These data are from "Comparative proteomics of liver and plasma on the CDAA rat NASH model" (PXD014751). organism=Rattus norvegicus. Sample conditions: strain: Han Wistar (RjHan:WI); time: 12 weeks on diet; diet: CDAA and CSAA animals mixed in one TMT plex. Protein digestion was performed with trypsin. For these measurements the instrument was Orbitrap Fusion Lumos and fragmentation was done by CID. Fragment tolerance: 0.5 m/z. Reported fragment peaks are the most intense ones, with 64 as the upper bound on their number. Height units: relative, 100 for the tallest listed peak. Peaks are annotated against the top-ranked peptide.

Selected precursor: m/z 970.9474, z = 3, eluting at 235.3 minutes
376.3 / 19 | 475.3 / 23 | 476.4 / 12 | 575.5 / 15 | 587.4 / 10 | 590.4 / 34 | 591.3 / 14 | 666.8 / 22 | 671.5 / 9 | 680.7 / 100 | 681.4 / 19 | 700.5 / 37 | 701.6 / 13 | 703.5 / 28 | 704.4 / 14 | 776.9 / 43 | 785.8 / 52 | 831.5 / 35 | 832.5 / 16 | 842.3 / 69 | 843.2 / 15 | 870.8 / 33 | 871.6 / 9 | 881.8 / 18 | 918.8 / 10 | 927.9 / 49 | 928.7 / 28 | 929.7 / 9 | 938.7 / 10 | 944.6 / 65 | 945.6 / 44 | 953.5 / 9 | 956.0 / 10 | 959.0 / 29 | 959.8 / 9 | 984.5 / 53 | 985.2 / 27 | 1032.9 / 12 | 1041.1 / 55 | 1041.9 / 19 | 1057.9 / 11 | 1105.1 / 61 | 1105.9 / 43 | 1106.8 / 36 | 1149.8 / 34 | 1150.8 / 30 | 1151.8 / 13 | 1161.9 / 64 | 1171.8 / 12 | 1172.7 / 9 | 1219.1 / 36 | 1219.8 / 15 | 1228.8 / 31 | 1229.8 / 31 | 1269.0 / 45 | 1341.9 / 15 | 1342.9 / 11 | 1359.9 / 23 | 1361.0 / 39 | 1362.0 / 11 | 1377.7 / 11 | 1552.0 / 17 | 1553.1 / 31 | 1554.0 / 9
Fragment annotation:
376.3 y1
475.3 y2
575.5 b7++
587.4 b1
590.4 y3
591.3 y3 isotope
671.5 y10++
680.7 b9++
700.5 b2
701.6 b2 isotope
703.5 y4
704.4 y4 isotope
776.9 y12++
785.8 b11++
831.5 y5
832.5 y5 isotope
842.3 b12++
870.8 b13++
881.8 y14++
918.8 b14-H2O++
927.9 b14++
944.6 y6
945.6 y6 isotope
984.5 b15++
1041.1 b16++
1057.9 y18++
1105.1 b17++
1149.8 b7
1150.8 b7 isotope
1171.8 y8
1172.7 y8 isotope
1219.1 b19++
1228.8 y9
1229.8 b8-NH3
1341.9 y10 or b9-H2O
1359.9 b9
1552.0 y12
Candidate sequences:
1) (tmt)-K(tmt)LPPGPTPLPIIGNILQIDVK(tmt) (99%)
Elemental formula: C129[13C]12H239N28[15N]3O33
Error: -3.0 ppm
Explained intensity: 67%
Residues whose order the peaks leave open: P4-T7, P8-L9, P10-I11